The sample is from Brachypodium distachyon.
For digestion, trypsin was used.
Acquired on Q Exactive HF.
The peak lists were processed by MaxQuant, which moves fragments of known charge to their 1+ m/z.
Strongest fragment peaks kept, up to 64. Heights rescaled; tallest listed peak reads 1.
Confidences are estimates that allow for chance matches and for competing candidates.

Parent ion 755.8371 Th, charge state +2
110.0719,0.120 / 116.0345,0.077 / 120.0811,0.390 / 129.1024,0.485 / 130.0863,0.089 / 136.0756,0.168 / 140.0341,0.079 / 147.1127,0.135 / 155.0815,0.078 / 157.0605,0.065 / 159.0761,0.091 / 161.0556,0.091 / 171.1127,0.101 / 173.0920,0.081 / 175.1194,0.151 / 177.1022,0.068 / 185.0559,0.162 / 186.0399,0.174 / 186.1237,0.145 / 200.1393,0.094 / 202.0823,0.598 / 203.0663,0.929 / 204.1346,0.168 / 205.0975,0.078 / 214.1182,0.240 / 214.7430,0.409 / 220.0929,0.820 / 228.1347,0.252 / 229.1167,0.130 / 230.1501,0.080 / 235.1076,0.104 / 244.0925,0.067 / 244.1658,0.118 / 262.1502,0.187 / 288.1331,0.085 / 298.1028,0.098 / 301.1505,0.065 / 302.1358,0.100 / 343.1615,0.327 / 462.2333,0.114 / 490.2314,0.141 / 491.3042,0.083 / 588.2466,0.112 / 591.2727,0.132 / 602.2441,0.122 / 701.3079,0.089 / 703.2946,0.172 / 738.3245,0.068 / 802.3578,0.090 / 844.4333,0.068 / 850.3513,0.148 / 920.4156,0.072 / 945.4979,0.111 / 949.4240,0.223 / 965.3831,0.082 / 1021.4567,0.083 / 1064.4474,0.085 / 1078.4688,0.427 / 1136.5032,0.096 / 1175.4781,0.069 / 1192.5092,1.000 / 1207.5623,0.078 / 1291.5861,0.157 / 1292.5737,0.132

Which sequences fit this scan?
1. GGLDFTKDDENVNS	99%

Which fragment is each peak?
1192.51: b11
203.07: y2-NH3
220.09: y2
202.08: y2-H2O
1078.47: b10
120.08: Imm-F
343.16: b4
228.13: b3
214.12: int NV
949.42: b9
1291.59: b12
186.12: int NV-CO
490.23: b5
591.27: b6
229.12: int LD
462.23: a5
588.25: b11-NH3^2
171.11: int GL
302.14: y3-NH3
200.14: a3
1021.46: y9
230.15: int TK
1175.48: b11-NH3
244.09: int EN
301.15: y3-H2O

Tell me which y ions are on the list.
y2 and y9.

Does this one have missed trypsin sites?
1 found, after K7.